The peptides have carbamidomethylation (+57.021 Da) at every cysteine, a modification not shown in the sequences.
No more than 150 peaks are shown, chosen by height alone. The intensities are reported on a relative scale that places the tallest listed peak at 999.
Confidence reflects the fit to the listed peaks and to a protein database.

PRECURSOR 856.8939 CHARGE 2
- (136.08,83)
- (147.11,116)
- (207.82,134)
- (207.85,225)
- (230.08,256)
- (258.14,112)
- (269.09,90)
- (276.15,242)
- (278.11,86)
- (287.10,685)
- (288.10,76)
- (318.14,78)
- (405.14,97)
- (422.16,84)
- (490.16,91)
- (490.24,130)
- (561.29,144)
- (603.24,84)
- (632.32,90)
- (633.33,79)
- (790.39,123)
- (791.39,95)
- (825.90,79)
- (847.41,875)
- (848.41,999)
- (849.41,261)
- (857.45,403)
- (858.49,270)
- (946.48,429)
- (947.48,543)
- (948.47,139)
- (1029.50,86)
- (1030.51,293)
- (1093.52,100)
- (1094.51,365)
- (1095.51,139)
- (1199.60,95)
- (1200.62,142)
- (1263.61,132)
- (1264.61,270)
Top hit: DNGYGLM[Oxidation]VGGTAADVEK [very high]
Formula: C71H113N19O28S | Precursor mass error: +0.5 ppm | Intensity explained: 47% | Cleavages seen: 12 of 16 | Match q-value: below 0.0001 | Neutral mass: 1711.773 Da | Order taken from the database: D1-N2, G5-L6, G10-T11, D14-V15
Labelled peaks: y9 = 847.41, b3 = 287.10, y10 = 946.48, b2 = 230.08, y2 = 276.15, y5 = 561.29, y13 = 1263.61, y4 = 490.24, y8 = 790.39, y1 = 147.11, y2-H2O = 258.14, y11 = 1093.52, y8 isotope = 791.39, b5-NH3 = 490.16, b3-H2O = 269.09, y6 = 632.32, internal GYG = 278.11, b6-NH3 = 603.24, imm(Y) = 136.08, internal GLM[Oxidation] = 318.14, b3 isotope = 288.10

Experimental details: Species of origin: Amycolatopsis mediterranei S699. Sample conditions: material: cells. Cleavage enzyme: trypsin. Data were collected on Q Exactive.